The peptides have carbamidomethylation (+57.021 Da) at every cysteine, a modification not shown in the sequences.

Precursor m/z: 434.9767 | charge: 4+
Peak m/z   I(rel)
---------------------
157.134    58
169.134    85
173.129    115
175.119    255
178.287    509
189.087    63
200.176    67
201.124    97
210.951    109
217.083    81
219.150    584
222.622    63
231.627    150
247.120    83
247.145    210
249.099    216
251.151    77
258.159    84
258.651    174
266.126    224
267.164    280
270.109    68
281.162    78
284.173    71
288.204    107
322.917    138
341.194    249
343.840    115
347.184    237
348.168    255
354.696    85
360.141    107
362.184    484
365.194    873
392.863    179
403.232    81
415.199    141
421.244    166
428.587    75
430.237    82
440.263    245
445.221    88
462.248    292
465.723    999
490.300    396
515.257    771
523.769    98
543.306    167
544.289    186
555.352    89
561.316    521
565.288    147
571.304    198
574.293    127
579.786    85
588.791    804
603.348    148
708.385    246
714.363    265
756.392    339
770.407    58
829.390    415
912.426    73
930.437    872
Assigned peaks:
* 284.173 = y2
* 341.194 = y3
* 440.263 = y4
* 571.304 = y5
* 714.363 = y6
* 829.390 = y7
* 415.199 = y7++
* 930.437 = y8
* 465.723 = y8++
* 515.257 = y9++
* 343.840 = y9+++
* 588.791 = y10++
* 392.863 = y10+++
* 266.126 = b2
* 365.194 = b3
* 462.248 = b4
* 231.627 = b4++
* 561.316 = b5
* 281.162 = b5++
* 708.385 = b6
* 354.696 = b6++
* 912.426 = y8-H2O
* 579.786 = y10-H2O++
* 249.099 = b2-NH3
* 347.184 = b3-H2O
* 348.168 = b3-NH3
* 445.221 = b4-NH3
* 222.622 = b4-H2O++
* 543.306 = b5-H2O
* 544.289 = b5-NH3
* 173.129 = internal VT-CO
* 189.087 = internal TD-CO
* 201.124 = internal VT
* 217.083 = internal TD
* 219.150 = internal VF-CO
* 247.145 = internal VF
* 360.141 = internal TDE[+14.0157]
Possible identities:
- QHVPVFVTDE[+14.0157]MVGHK, probability 0.90
Modified residues: methylation on E10
Formula: C78H121N21O22S
Matched intensity: 70%
Bond coverage: 12 of 14
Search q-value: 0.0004
From protein: Small ribosomal subunit protein uS19 (rpsS, P0A7U5)
Protein positions: 56-70
Taxon: Escherichia coli
Observed mass: 1735.878 Da
Order taken from the database: Q1-H2, H14-K15

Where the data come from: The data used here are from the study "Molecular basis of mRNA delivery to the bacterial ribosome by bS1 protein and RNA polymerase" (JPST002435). Taxon: Escherichia coli. Experimental condition: fraction: peptide SEC fraction 10. Digestion was done with trypsin. Setup: Orbitrap Fusion Lumos, HCD.